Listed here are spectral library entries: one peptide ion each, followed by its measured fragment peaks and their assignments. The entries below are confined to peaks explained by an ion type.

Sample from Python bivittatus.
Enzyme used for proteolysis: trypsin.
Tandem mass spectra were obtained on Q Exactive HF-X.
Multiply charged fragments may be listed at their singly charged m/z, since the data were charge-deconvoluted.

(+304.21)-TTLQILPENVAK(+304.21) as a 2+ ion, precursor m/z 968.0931
305.214 | 14 (tag ion)
341.145 | 5 (PEN internal)
378.267 | 2 (a(1)+)
406.262 | 18 (b(1)+)
440.213 | 3 (PENV internal)
451.320 | 39 (y(1)+)
489.299 | 3 (b(2)-H2O+)
505.330 | 5 (y(2)-NH3+)
507.310 | 16 (b(2)+)
522.357 | 33 (y(2)+)
592.399 | 7 (a(3)+)
602.383 | 4 (b(3)-H2O+)
620.393 | 23 (b(3)+)
621.426 | 9 (y(3)+)
720.457 | 8 (a(4)+)
735.468 | 14 (y(4)+)
748.452 | 69 (b(4)+)
833.542 | 8 (a(5)+)
861.536 | 66 (b(5)+)
864.508 | 3 (y(5)+)
943.554 | 3 (y(6)-H2O+)
944.540 | 3 (y(6)-NH3+)
946.627 | 5 (a(6)+)
961.563 | 100 (y(6)+)
974.620 | 66 (b(6)+)
1074.647 | 29 (y(7)+)
1187.731 | 9 (y(8)+)
1200.717 | 3 (b(8)+)
1298.760 | 3 (y(9)-NH3+)
1314.758 | 4 (b(9)+)
1315.784 | 7 (y(9)+)
1413.827 | 5 (b(10)+)
1428.873 | 3 (y(10)+)
1484.867 | 2 (b(11)+)
1529.918 | 2 (y(11)+)
1935.174 | 71 (precursor+)
Conf.: almost certain, 99%

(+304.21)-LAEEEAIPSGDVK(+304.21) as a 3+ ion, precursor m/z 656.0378
157.097 | 12 (PS-CO internal)
167.081 | 2 (PS-H2O internal)
185.092 | 12 (PS internal)
201.087 | 3 (AE internal)
224.103 | 4 (PSG-H2O internal)
241.082 | 7 (EE-H2O internal)
242.113 | 3 (PSG internal)
259.091 | 15 (EE internal)
305.214 | 9 (tag ion)
330.129 | 2 (AEE internal)
357.141 | 20 (PSGD internal)
390.303 | 4 (a(1)+)
418.299 | 21 (b(1)+)
451.320 | 51 (y(1)+)
456.209 | 4 (PSGDV internal)
489.336 | 22 (b(2)+)
550.389 | 27 (y(2)+)
590.383 | 2 (a(3)+)
618.378 | 41 (b(3)+)
665.415 | 8 (y(3)+)
719.427 | 4 (a(4)+)
722.437 | 22 (y(4)+)
729.411 | 2 (b(4)-H2O+)
747.421 | 54 (b(4)+)
791.458 | 3 (y(5)-H2O+)
809.469 | 28 (y(5)+)
848.469 | 7 (a(5)+)
858.452 | 2 (b(5)-H2O+)
876.464 | 68 (b(5)+)
888.511 | 6 (y(6)-H2O+)
906.522 | 100 (y(6)+)
919.506 | 8 (a(6)+)
929.490 | 2 (b(6)-H2O+)
947.501 | 88 (b(6)+)
1032.589 | 4 (a(7)+)
1060.585 | 14 (b(7)+)
Conf.: almost certain, 99%